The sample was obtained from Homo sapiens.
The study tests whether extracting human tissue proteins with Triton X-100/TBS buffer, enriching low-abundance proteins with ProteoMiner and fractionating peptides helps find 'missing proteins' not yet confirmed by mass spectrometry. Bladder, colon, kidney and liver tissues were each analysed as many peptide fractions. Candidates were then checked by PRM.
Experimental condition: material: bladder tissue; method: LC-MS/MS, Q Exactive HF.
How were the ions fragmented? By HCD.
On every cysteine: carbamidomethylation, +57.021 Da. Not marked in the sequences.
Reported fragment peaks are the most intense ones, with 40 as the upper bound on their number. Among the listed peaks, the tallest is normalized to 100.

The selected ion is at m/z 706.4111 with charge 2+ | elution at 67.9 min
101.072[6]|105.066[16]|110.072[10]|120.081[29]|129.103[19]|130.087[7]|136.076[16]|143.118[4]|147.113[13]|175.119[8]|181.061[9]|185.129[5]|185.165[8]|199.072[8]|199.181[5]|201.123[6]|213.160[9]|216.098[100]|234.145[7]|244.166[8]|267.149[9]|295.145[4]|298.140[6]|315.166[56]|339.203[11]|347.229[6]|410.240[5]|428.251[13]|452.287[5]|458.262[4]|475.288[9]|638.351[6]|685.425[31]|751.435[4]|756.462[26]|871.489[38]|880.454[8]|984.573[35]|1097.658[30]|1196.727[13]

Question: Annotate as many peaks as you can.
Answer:
mz,ion
101.072,imm. Q
129.103,y1-H2O
130.087,y1-NH3
147.113,y1
185.165,int VL-CO
199.072,b2-NH3
201.123,int LS
213.160,int VL
216.098,b2
234.145,y2
298.140,b3-NH3
315.166,b3
339.203,int PIQ
347.229,y3
410.240,b4-H2O
428.251,b4
452.287,int PIQL
458.262,y4-NH3
475.288,y4
638.351,b6-H2O
685.425,y6
756.462,y7
871.489,y8
984.573,y9
1097.658,y10
1196.727,y11

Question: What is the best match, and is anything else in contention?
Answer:
* SQVLLDAPIQLSK (secure)

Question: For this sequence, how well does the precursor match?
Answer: Since the calculated m/z is 706.4114, the error works out to -0.4 ppm.

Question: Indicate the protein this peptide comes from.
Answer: ATP-binding cassette sub-family F member 3 (ABCF3, Q9NUQ8), residues 83 to 95.

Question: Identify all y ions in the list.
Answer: y1, y2, y3, y4, y6, y7, y8, y9, y10 and y11.

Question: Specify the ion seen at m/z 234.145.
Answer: m/z 234.145 corresponds to y2, i.e. the last 2 residues (SK), charge 1+.